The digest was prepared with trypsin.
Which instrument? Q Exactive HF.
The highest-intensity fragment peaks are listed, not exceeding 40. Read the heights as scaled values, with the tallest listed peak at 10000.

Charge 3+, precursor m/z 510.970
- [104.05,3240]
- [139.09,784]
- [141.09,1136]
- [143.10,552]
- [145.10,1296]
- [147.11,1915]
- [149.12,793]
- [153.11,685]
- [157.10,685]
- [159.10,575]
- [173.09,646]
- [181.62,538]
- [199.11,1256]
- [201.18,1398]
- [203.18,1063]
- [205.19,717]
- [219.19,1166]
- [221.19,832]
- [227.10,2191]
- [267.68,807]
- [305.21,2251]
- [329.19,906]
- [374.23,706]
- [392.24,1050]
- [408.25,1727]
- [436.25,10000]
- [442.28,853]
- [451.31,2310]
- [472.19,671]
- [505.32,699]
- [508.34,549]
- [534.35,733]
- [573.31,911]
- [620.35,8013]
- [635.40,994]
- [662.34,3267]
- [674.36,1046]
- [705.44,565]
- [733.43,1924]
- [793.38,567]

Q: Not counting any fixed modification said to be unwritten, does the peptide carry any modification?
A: Yes. Reportable: an iTRAQ 8-plex tag on the N-terminus, oxidation on M7 and an iTRAQ 8-plex tag on K8.

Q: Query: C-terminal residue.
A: That is lysine (K).

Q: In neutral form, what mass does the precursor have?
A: Using (m/z − 1.00728) × 3, the mass is 1529.888 Da.

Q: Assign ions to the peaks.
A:
104.05 → imm. M
305.21 → intact tag
392.24 → b1
451.31 → y1
505.32 → b2
534.35 → y2-CH4SO
620.35 → b3
635.40 → y3-CH4SO
705.44 → a4
733.43 → b4

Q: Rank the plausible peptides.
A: [+304.2054]-SLDLVTM[+15.9949]K[+304.2054] (confidence 0.99)

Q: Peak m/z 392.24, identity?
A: m/z 392.24 corresponds to b1, i.e. the first residue (S), charge 1+.

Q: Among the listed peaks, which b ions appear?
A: b1, b2, b3 and b4.

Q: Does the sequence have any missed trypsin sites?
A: Count: 0.